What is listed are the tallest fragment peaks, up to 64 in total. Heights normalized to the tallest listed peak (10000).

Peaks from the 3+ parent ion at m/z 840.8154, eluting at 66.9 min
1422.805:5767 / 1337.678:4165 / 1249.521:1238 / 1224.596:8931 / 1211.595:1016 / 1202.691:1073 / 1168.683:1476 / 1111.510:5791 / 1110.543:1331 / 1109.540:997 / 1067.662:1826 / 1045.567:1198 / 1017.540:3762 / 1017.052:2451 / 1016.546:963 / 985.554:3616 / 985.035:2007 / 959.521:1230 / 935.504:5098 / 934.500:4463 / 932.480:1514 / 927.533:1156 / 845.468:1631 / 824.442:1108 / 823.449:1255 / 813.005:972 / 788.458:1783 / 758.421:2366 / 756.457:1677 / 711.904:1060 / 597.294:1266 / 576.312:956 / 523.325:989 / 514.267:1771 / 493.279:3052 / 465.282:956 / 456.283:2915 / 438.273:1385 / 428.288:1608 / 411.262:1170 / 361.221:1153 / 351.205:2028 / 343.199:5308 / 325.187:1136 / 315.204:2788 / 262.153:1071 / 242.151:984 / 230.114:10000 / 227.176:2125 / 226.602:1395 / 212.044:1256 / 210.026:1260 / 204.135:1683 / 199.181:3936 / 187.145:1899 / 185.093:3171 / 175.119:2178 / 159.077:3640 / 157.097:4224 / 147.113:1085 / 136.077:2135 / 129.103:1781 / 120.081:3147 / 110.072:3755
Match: SPPKIPEVHIPEEPILQLASGLR
Chance of being right: 65%
Also possible: SPPKIPEVHIPEEPLLQLASGLR, probability 20%
The I/L forms fit the peaks equally well.
Labelled peaks for the leading candidate:
1422.805 → y13
157.097 → a2
110.072 → Imm-H
985.554 → b9
185.093 → b2
493.279 → b9++
175.119 → y1
1067.662 → y10
1168.683 → y21++
823.449 → b15-H2O++
711.904 → y13++
523.325 → b5

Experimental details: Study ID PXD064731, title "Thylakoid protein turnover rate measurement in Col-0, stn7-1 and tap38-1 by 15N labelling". The sample material stems from Arabidopsis thaliana. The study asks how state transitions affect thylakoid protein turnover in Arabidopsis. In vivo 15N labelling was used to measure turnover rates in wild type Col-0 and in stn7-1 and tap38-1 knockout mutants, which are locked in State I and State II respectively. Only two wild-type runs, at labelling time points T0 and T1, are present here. Experimental condition: strain: Col-0; genotype: wild type; treatment: 15N metabolic labelling. The digestion used trypsin. Measured on Orbitrap Exploris 240 (HCD).